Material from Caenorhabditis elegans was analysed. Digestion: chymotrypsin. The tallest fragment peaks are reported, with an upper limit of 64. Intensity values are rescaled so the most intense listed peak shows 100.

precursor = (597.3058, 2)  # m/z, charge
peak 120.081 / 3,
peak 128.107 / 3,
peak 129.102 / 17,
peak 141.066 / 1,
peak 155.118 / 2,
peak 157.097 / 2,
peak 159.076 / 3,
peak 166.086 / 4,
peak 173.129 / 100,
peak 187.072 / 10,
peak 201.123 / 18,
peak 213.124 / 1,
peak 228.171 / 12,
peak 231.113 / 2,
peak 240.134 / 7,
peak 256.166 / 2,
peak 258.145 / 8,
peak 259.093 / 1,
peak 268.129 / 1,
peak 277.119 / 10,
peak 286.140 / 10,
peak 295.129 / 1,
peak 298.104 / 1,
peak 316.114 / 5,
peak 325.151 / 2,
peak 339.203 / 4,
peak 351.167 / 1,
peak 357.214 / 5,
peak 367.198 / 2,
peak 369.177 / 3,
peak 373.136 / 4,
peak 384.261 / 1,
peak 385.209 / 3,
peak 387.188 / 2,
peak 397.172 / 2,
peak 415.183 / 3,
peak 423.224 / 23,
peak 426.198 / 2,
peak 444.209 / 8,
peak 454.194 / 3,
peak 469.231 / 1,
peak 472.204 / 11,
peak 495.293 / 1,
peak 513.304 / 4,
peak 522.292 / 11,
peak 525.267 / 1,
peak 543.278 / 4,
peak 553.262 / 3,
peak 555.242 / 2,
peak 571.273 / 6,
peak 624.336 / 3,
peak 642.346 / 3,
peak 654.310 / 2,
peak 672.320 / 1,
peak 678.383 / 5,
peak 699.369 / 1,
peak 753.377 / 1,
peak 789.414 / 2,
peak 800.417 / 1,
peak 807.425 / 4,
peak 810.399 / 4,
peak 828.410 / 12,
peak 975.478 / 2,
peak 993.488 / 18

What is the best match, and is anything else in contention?
TVGEEGVVKEF
Certainty: 99%

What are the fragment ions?
166.086 y1 | 295.129 y2 | 423.224 y3 | 522.292 y4 | 678.383 y6 | 807.425 y7 | 993.488 y9 | 201.123 b2 | 258.145 b3 | 387.188 b4 | 672.320 b7 | 277.119 y2-18 | 789.414 y7-18 | 975.478 y9-18 | 240.134 b3-18 | 369.177 b4-18 | 555.242 b6-18 | 654.310 b7-18 | 753.377 b8-18 | 173.129 a2 | 129.102 internal VG-28 | 157.097 internal VG | 159.076 internal GE-28 | 187.072 internal GE | 228.171 internal VK | 256.166 internal GVV | 259.093 internal EE | 268.129 internal VGE-18 | 286.140 internal VGE | 298.104 internal GEE-18 | 316.114 internal GEE | 339.203 internal VKE-18 | 357.214 internal VKE | 373.136 internal GEEG | 384.261 internal GVVK | 385.209 internal EGVV | 415.183 internal VGEE | 120.081 immonium F

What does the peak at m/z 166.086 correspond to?
m/z 166.086 is assigned as y1, that is, the last residue (F), charge 1+.

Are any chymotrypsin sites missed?
It has none.

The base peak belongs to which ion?
m/z 173.129: a2, the first 2 residues (TV), charge 1+, minus CO.

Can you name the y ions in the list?
y1, y2, y3, y4, y6, y7 and y9.